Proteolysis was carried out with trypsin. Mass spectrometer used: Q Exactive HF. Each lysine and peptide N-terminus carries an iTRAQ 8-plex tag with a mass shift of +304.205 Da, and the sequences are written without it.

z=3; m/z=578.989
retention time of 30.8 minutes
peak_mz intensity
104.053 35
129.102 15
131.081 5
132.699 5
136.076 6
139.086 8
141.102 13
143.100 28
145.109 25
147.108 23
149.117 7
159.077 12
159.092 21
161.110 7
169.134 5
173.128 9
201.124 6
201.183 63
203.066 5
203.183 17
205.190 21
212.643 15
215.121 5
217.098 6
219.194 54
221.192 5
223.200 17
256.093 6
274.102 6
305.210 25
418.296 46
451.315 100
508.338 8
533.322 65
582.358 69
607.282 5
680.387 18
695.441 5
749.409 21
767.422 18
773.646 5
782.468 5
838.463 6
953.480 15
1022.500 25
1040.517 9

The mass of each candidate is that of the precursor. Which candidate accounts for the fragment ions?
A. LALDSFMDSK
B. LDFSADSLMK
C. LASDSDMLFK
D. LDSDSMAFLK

B: LDFSADSLMK. Matched b and y ions per candidate: 2 for A, 11 for B, 2 for C and 3 for D.

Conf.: secure, 99%
Marked peaks: y1 = 451.32, y2 = 582.36, y3 = 695.44, y4 = 782.47, b1 = 418.30, b2 = 533.32, b3 = 680.39, b4 = 767.42, b5 = 838.46, b6 = 953.48, b7 = 1040.52, b4-H2O = 749.41, b7-H2O = 1022.50, SA-CO internal = 131.08, SA internal = 159.08, SL-CO internal = 173.13, SL internal = 201.12, DS internal = 203.07, SAD-H2O internal = 256.09, SAD internal = 274.10, imm. M = 104.05, cleaved tag = 305.21